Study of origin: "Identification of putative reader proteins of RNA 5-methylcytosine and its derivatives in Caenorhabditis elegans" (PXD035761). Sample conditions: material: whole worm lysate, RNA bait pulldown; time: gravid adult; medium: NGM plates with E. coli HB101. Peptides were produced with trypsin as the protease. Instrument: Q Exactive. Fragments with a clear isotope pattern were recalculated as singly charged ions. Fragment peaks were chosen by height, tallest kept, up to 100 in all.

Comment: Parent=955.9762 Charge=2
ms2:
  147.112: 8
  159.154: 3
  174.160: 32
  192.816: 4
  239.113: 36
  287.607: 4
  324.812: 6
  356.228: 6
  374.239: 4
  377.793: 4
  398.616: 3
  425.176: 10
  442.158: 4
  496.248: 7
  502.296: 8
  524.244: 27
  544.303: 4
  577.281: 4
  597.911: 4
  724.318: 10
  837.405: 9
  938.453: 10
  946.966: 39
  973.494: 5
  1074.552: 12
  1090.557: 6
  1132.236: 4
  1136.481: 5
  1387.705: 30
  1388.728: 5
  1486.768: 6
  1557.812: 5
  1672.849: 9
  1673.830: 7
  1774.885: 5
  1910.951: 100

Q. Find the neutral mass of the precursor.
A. The m/z less the proton mass (1.00728), all multiplied by 2, is 1909.938 Da.

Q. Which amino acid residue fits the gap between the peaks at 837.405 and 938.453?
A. Observed 101.048, residue mass 101.048, matched to threonine (T).

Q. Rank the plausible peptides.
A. HTDAVAELTDQLDQLNK
Match confidence: firm

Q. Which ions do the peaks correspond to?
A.
ion	m/z
y1+	147.112
y3+	374.239
y4+	502.296
y8+	973.494
y9+	1074.552
y12+	1387.705
y13+	1486.768
y14+	1557.812
y15+	1672.849
b2+	239.113
b4+	425.176
b5+	524.244
b7+	724.318
b8+	837.405
b9+	938.453
y3-H2O+	356.228
a5+	496.248
p-H2O++	946.966
p+	1910.951

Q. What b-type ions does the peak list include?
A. b2, b4, b5, b7, b8 and b9.